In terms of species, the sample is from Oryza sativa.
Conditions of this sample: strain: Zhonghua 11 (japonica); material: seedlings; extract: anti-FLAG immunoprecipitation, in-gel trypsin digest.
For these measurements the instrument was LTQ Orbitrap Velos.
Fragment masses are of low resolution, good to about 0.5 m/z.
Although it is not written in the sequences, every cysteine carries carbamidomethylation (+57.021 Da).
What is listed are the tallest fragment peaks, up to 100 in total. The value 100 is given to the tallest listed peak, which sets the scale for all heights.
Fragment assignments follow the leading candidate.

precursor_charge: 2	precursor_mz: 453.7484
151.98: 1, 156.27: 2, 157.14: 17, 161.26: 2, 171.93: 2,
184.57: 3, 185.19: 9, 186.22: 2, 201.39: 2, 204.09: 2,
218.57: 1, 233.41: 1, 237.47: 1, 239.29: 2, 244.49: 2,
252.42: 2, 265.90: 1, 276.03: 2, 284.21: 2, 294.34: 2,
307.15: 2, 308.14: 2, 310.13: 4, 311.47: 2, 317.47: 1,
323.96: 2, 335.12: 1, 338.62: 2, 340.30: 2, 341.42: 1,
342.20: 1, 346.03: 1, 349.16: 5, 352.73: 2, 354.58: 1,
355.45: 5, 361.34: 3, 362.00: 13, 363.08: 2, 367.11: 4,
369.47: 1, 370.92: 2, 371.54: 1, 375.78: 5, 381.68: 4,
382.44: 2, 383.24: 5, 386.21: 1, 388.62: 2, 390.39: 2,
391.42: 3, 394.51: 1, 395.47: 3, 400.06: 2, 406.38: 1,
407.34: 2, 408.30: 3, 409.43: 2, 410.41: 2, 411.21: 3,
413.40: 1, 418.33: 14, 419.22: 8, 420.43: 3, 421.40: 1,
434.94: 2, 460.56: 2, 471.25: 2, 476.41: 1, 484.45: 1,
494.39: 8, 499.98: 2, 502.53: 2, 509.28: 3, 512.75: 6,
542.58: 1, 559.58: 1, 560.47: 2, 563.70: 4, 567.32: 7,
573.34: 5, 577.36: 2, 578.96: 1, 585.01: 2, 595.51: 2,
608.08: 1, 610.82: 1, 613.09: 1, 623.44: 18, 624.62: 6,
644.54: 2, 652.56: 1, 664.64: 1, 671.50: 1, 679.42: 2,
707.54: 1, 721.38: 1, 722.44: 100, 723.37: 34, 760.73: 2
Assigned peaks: 294.34 -> y2, 494.39 -> y4, 623.44 -> y5, 722.44 -> y6, 362.00 -> y6²⁺, 185.19 -> b2, 595.51 -> b6-H2O, 157.14 -> a2, 624.62 -> y5 isotope, 723.37 -> y6 isotope
Rank 1: LAVESLM(+15.99)K (prob. 98%)
Modified residues: oxidation on M7
Backbone bonds with an ion: 4 of 7
Measured neutral mass: 905.482 Da